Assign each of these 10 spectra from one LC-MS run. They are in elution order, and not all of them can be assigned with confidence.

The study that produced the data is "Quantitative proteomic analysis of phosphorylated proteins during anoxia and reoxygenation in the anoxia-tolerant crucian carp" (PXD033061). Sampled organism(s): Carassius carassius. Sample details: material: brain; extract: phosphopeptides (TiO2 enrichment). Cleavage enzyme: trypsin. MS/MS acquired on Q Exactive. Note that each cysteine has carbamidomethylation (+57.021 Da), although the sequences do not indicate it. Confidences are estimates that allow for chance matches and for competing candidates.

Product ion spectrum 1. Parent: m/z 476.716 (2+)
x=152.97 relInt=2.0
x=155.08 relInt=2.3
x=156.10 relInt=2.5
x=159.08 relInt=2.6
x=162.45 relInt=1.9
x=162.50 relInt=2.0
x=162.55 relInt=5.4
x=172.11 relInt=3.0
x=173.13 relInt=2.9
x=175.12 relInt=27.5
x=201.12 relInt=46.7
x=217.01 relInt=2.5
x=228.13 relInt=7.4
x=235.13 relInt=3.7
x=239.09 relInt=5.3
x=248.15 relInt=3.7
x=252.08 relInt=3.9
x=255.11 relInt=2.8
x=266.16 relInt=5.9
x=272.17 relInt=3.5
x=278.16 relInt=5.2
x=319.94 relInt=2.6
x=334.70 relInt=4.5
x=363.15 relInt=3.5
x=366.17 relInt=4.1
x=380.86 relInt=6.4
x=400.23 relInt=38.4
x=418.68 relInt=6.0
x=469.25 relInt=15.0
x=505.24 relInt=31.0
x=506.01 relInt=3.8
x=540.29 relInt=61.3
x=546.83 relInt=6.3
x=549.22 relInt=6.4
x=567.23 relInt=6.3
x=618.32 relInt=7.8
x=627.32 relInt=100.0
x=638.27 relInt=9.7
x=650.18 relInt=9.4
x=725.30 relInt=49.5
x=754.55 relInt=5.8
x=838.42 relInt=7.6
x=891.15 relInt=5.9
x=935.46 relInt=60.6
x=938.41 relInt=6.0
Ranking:
1. GGLSAS[+79.9663]PQR	90%
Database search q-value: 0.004 | Protein match: Myelin basic protein (LOC113116491, A0A6P6R4S4)
Labelled peaks: 175.12 = y1, 400.23 = y3, 567.23 = y4, 638.27 = y5, 725.30 = y6, 363.15 = y6(2+), 228.13 = b3, 469.25 = y4-H3PO4, 549.22 = y4-H2O, 235.13 = y4-H3PO4(2+), 540.29 = y5-H3PO4, 627.32 = y6-H3PO4, 159.08 = SA internal, 173.13 = LS-CO internal, 201.12 = LS internal

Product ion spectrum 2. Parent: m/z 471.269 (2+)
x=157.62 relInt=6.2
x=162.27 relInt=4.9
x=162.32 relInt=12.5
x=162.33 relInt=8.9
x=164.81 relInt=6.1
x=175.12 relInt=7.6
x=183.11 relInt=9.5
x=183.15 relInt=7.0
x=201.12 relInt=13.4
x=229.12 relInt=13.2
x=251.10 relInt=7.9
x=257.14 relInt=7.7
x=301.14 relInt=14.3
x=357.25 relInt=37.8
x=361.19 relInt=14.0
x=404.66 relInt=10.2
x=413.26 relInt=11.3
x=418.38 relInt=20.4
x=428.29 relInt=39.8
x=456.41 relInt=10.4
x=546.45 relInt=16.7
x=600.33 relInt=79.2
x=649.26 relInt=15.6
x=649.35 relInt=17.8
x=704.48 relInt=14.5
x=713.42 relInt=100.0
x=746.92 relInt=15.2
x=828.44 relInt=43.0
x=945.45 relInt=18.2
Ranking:
1. LDIGDAPLK	95%
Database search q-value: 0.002
Labelled peaks: 357.25 = y3, 428.29 = y4, 600.33 = y6, 713.42 = y7, 828.44 = y8, 229.12 = b2, 201.12 = a2

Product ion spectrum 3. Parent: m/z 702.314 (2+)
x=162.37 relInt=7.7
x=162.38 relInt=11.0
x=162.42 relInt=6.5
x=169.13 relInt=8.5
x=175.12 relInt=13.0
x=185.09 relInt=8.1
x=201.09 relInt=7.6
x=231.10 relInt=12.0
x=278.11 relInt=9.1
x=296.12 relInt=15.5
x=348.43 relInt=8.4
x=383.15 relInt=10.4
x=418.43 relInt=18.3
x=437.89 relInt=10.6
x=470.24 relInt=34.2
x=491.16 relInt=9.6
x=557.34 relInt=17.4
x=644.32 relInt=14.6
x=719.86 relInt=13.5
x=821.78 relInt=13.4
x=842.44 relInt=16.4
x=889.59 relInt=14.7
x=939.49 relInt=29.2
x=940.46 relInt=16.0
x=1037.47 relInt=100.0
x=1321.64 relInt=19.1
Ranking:
1. [-17.0265]-QSPAPSES[+79.9663]PVSVR	70%
2. [-17.0265]-QSPAPS[+79.9663]ESPVSVR	15%
The doubt is over which residue is modified.
Protein match: MICAL-like protein 1 isoform X1 (micall1a, A0A6P6PD44)
Labelled peaks (best match): 175.12 = y1, 557.34 = y5, 1037.47 = y9, 296.12 = b3, 842.44 = y8-H3PO4, 939.49 = y9-H3PO4, 470.24 = y9-H3PO4(2+), 278.11 = b3-H2O, 185.09 = SP internal

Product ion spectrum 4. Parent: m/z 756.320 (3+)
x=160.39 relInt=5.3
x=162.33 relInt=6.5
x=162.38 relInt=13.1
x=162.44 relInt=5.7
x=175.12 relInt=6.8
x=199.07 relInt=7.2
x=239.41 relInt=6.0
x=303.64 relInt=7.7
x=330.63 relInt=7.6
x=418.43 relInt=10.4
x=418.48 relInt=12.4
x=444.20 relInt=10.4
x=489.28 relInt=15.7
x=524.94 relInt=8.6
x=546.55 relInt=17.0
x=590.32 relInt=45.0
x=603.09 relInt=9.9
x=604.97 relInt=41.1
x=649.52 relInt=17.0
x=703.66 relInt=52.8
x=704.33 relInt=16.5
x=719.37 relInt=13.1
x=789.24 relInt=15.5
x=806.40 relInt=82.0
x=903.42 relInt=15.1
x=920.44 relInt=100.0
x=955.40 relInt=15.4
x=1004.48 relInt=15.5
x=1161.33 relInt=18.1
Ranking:
1. KGSMIS[+79.9663]MGSCEVNSETSLNR	35%
2. KGS[+79.9663]MISMGSCEVNSETSLNR	25%
3. KGSMISMGS[+79.9663]CEVNSETSLNR	25%
The doubt is over which residue is modified.
Labelled peaks (best match): 175.12 = y1, 489.28 = y4, 590.32 = y5, 719.37 = y6, 806.40 = y7, 920.44 = y8, 903.42 = y8-NH3

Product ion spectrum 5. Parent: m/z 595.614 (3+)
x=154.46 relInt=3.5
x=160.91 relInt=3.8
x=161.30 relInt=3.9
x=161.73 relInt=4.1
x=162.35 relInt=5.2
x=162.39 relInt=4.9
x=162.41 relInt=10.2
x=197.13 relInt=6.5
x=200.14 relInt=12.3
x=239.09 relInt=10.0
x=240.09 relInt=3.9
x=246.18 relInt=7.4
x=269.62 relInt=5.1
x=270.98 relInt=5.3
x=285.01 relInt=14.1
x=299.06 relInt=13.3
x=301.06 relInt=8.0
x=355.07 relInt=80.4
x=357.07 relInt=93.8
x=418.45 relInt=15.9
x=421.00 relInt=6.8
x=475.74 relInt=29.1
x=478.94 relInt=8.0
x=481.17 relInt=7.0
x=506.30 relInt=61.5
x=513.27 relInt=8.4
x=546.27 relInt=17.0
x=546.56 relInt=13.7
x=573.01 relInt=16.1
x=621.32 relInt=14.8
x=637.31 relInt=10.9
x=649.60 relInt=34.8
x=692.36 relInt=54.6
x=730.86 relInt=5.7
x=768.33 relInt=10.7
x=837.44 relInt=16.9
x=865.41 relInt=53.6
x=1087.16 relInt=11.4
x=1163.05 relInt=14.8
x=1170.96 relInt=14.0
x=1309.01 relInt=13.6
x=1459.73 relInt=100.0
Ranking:
1. GLKPMDS[+79.9663]NGLADPYVK	85%
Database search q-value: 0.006
Labelled peaks: 246.18 = y2, 506.30 = y4, 621.32 = y5, 692.36 = y6

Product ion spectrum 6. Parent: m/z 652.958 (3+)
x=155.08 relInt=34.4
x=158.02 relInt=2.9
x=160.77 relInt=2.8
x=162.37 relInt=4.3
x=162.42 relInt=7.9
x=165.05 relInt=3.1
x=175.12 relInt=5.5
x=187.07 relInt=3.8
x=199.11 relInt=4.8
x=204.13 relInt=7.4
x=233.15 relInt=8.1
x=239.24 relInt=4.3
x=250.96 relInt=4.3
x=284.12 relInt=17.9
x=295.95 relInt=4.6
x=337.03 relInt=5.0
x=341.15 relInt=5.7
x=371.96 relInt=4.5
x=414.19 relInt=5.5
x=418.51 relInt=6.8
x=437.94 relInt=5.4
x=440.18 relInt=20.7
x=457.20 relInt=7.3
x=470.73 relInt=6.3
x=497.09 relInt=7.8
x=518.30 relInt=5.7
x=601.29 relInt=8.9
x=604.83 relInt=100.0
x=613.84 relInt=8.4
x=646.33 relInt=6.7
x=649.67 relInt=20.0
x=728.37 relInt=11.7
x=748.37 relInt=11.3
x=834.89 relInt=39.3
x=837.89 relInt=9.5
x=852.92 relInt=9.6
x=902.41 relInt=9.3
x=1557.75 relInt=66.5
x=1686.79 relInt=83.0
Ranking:
1. GPEGFTTHLETTLS[+79.9663]SDGK	30%
2. GPEGFTTHLETTLSS[+79.9663]DGK	30%
3. GPEGFTTHLETT[+79.9663]LSSDGK	10%
4. GPEGFTTHLET[+79.9663]TLSSDGK	10%
The doubt is over which residue is modified.
Protein match: Nitric oxide synthase (LOC113068104, A0A6P6MKC9)
Labelled peaks (best match): 204.13 = y2, 155.08 = b2, 284.12 = b3, 341.15 = b4, 414.19 = b8(2+), 470.73 = b9(2+), 852.92 = y16-H3PO4(2+)

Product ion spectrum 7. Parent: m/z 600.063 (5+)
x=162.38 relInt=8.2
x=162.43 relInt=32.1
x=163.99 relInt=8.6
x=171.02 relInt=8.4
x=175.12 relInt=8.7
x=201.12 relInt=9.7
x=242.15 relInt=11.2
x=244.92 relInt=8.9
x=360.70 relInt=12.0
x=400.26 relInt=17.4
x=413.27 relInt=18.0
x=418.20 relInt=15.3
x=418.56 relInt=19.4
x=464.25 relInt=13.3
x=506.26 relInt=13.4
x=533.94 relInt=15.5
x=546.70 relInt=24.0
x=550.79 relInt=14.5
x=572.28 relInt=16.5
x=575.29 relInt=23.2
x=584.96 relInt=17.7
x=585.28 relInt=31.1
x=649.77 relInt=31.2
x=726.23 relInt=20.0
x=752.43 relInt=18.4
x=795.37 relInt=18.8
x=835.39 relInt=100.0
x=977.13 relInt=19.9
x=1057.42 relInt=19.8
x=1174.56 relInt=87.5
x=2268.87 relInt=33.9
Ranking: unassigned

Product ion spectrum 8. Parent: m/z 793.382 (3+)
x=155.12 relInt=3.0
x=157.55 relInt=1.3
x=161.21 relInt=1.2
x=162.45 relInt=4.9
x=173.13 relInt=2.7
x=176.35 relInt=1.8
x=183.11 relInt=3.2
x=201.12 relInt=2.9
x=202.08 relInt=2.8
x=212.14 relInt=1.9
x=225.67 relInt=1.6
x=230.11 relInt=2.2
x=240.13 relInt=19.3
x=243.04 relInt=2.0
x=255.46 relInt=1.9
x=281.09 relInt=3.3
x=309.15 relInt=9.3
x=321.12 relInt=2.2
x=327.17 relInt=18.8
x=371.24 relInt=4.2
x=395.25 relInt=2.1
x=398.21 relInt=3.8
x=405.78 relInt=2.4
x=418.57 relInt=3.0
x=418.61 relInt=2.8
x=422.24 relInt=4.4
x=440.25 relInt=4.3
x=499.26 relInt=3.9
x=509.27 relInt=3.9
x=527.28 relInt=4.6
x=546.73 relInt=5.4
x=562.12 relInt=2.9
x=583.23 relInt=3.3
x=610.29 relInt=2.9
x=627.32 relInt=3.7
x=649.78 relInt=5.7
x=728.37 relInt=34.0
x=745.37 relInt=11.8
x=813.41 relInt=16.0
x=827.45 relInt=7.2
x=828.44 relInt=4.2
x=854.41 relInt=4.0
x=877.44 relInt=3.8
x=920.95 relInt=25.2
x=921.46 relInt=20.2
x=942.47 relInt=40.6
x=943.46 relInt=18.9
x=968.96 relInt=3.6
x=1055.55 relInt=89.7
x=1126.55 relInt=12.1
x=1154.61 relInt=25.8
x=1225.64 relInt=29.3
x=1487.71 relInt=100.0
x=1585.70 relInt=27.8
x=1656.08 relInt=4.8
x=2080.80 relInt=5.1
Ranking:
1. S[+79.9663]LGSLSQGSANAAVLDVTQTGGHK	85%
2. SLGS[+79.9663]LSQGSANAAVLDVTQTGGHK	10%
The doubt is over which residue is modified.
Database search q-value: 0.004
Labelled peaks (best match): 398.21 = y4, 499.26 = y5, 627.32 = y6, 728.37 = y7, 827.45 = y8, 942.47 = y9, 1055.55 = y10, 1154.61 = y11, 1225.64 = y12, 813.41 = y17(2+), 877.44 = y18(2+), 920.95 = y19(2+), 281.09 = b2, 610.29 = y6-NH3, 183.11 = b2-H3PO4, 240.13 = b3-H3PO4, 327.17 = b4-H3PO4, 440.25 = b5-H3PO4, 527.28 = b6-H3PO4, 1126.55 = b13-H3PO4, 173.13 = SL-CO internal, 201.12 = SL internal, 230.11 = TQ internal

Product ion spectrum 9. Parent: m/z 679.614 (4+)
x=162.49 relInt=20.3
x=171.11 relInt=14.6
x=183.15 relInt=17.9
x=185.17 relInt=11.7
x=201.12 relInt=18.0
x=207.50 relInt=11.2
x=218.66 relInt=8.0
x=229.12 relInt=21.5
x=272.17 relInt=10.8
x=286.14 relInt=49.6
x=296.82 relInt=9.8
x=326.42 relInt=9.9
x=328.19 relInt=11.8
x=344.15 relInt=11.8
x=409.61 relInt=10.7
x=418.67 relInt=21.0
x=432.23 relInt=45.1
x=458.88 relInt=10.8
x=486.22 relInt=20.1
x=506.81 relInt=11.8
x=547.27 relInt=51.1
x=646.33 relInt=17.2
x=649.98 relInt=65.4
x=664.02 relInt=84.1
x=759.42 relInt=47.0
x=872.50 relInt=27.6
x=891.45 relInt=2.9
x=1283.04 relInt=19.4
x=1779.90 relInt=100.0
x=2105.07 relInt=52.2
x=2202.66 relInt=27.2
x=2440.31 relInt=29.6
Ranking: no confident match

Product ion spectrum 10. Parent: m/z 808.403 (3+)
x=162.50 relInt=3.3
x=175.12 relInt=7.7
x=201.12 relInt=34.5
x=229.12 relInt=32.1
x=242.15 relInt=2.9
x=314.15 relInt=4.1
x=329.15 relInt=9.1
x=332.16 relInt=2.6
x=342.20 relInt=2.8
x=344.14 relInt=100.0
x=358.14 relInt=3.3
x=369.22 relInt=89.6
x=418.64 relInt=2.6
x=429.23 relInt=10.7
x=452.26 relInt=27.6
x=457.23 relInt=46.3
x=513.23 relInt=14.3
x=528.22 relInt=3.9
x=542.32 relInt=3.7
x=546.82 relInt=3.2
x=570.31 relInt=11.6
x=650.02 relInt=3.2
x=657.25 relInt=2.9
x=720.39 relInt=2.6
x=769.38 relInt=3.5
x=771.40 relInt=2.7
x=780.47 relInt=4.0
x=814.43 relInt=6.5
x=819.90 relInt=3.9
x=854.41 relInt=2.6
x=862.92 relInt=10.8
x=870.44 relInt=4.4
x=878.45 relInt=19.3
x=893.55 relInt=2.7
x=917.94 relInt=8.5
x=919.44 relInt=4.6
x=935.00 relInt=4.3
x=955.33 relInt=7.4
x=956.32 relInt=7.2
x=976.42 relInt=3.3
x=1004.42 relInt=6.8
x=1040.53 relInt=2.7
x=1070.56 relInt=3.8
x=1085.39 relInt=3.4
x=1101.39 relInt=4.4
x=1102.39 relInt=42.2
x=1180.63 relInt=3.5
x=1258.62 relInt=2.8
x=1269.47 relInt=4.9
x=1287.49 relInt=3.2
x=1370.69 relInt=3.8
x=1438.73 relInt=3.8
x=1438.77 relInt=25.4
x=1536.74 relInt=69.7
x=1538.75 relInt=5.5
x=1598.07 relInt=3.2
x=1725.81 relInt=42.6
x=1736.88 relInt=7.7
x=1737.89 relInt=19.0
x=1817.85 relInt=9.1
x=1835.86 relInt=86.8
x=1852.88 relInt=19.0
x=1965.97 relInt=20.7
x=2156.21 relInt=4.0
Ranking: unknown